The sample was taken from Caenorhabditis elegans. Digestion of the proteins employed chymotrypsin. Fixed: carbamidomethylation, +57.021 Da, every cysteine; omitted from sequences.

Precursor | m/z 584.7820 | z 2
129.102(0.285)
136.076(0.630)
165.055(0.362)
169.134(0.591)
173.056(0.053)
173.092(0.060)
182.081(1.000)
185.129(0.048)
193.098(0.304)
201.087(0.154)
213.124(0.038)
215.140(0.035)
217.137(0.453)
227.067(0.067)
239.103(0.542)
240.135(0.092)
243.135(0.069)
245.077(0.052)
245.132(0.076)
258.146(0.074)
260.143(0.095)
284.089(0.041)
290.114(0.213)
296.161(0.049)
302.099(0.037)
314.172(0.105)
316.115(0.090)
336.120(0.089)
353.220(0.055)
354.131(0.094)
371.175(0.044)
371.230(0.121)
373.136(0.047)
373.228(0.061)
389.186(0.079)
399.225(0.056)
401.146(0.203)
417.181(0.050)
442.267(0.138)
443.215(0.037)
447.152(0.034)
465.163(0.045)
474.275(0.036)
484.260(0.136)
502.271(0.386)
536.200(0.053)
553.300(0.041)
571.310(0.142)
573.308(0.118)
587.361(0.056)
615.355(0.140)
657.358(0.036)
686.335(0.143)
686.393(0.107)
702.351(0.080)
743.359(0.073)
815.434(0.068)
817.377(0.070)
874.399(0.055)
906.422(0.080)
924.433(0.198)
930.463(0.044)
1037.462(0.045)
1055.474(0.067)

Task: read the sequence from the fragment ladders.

A neutral mass of 1167.549 Da follows from the precursor at m/z 584.7820 with charge 2+.

y ions, from the C-terminus, starting at water plus a proton (19.018):
y1 182.081: +163.063 = Y
y2 239.103: +57.022 = G
y3 354.131: +115.028 = D
y? 924.433: +570.302 = residues left unassigned
y? 1055.474: +131.041 = M
Last y ion to MH+: 113.08 = L/I

The b series goes from the N-terminus, and its starting value is a proton (1.007):
b2 245.132: +244.125 = a gap that fits F + P, or L/I + M (order open)
b3 373.228: +128.096 = K
b4 502.271: +129.043 = E
b5 615.355: +113.084 = L/I
b6 686.393: +71.038 = A
b7 815.434: +129.041 = E
b8 930.463: +115.029 = D
Step from the final b ion to the whole peptide (MH+ - H2O): 220.08 = a gap that fits G + Y (order open)

Calculated mass 1167.548 Da; matched peptide LMKELAEDGY. The mass differences alone cannot distinguish L from I.

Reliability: secure
Assignments: 182.081 = y1 | 136.076 = Y immonium | 239.103 = y2 | 217.137 = a2 | 502.271 = b4 | 924.433 = y8 | 201.087 = internal AE | 615.355 = b5 | 442.267 = internal KELA | 484.260 = b4-H2O | 371.230 = internal KEL | 686.393 = b6 | 314.172 = internal ELA | 260.143 = internal MK | 354.131 = y3 | 240.135 = internal KE-H2O | 316.115 = internal AED | 336.120 = y3-H2O | 906.422 = y8-H2O | 389.186 = internal MKE | 245.132 = b2 | 258.146 = internal KE | 243.135 = internal EL | 815.434 = b7 | 1055.474 = y9 | 227.067 = internal ED-H2O | 373.228 = b3 | 173.092 = internal AE-CO | 587.361 = a5 | 353.220 = internal KEL-H2O | 536.200 = y5-H2O | 173.056 = internal DG | 245.077 = internal ED | 296.161 = internal ELA-H2O | 185.129 = internal LA | 373.136 = internal AEDG | 465.163 = y4-H2O | 1037.462 = y9-H2O | 371.175 = internal MKE-H2O | 930.463 = b8 | 284.089 = internal EDG-H2O | 443.215 = internal ELAE | 302.099 = internal EDG | 474.275 = a4 | 215.140 = internal EL-CO